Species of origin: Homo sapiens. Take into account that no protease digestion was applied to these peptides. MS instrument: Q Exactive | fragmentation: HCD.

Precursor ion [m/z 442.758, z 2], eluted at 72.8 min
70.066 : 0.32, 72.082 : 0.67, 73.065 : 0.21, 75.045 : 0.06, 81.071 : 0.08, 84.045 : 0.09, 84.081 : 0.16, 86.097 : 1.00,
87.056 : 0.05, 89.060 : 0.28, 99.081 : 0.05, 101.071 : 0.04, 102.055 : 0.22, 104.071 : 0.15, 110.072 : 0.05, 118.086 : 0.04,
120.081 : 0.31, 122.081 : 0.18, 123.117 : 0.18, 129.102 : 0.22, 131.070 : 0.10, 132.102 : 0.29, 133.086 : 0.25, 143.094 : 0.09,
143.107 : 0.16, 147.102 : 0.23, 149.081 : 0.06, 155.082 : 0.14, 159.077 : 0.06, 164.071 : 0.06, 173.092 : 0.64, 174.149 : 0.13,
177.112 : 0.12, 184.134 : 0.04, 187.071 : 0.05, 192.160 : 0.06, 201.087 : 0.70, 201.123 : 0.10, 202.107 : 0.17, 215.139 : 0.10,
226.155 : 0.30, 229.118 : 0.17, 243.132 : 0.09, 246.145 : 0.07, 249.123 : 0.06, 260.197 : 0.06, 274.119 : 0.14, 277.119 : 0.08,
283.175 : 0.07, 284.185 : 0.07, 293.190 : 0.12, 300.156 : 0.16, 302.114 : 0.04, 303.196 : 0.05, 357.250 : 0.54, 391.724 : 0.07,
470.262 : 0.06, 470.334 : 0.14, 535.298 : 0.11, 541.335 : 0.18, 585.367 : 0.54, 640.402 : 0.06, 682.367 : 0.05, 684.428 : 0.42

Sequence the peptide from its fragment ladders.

The precursor ion (m/z 442.758, charge 2+) has a neutral mass of 883.501 Da.

Stepping through the y ions from the C-terminus, beginning from water plus a proton (19.018):
y1 132.102: +113.084 = L/I
y2 260.197: +128.095 = K
y3 357.250: +97.053 = P
y4 470.334: +113.084 = L/I
y6 684.428: +214.094 = a gap, perhaps D + V
Delta (MH+ - last y): 200.08 = a gap, perhaps A + E, or C + P

Starting from a proton (1.007), the b series reads from the N-terminus:
b2 201.087: +200.080 = a gap, perhaps A + E, or C + P
b3 300.156: +99.069 = V

Joining the ladders at b 300.156 and y 470.334: 115.03 = D

Reading, N- to C-terminus: [gap 200.080]VDLPKL (unresolved stretches are given as masses). L stands for leucine or isoleucine, which have the same mass.

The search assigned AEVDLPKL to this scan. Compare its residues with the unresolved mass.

AE accounts for the 200.080 gap (calc. 200.080).
Whole peptide: calculated 883.501 Da, measured 883.501.

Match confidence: 99%
Fragment matches:
y1+ +L	132.102
y2+ +K	260.197
y3+ +P	357.250
y4+ +L	470.334
y6+ +VD	684.428
b2+ +AE	201.087
b3+ +V	300.156
a2+	173.092
internal-EV-CO	201.123
internal-PK	226.155
internal-EV	229.118
P immonium	70.066
V immonium	72.082
E-H2O immonium	84.045
K-NH3 immonium	84.081
L/I immonium	86.097
E immonium	102.055